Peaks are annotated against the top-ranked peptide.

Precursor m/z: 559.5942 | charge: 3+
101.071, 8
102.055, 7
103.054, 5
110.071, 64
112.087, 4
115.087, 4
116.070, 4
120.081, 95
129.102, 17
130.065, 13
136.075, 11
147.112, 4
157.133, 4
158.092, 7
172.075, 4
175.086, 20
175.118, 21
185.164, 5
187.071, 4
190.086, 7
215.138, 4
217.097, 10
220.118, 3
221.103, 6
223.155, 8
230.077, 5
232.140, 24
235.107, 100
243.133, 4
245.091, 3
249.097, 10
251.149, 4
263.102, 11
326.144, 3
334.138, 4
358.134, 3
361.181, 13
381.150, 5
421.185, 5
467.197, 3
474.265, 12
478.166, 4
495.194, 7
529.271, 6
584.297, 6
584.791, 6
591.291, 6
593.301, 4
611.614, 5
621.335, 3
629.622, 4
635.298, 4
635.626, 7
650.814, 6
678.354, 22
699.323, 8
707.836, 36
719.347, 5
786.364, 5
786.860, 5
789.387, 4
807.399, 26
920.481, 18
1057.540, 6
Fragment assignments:
101.071	imm. Q
102.055	imm. E
110.071	imm. H
112.087	imm. R-NH3
120.081	imm. F
158.092	y1-NH3+
175.118	y1+
187.071	internal EG
215.138	internal IE-CO
223.155	internal HI-CO
230.077	internal ND
232.140	y2+
235.107	a2+
243.133	internal IE
245.091	b2-H2O+
251.149	internal HI
263.102	b2+
334.138	internal EGF
358.134	internal NDQ
361.181	y3+
381.150	internal DQH
474.265	y4+
495.194	internal NDQH
529.271	y9++
584.297	y10-H2O++
584.791	y10-NH3++
593.301	y10++
621.335	y5+
650.814	y11++
678.354	y6+
699.323	y12-NH3++
707.836	y12++
789.387	y7-H2O+
807.399	y7+
920.481	y8+
1057.540	y9+
Proposed peptide: DFNDQHIEGFIEGR (prob. 0.99)
Mods: none
Formula: C73H105N21O25
Monoisotopic mass: 1675.7590 Da
Precursor mass error: +1.0 ppm
Bonds covered: 12 of 13
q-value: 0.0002
Organism: Brugia malayi
Order not fixed by the main ion series: D1-F2

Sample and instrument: The sample originates from Brugia malayi. Protease for the digest: trypsin. Acquisition instrument: Q Exactive.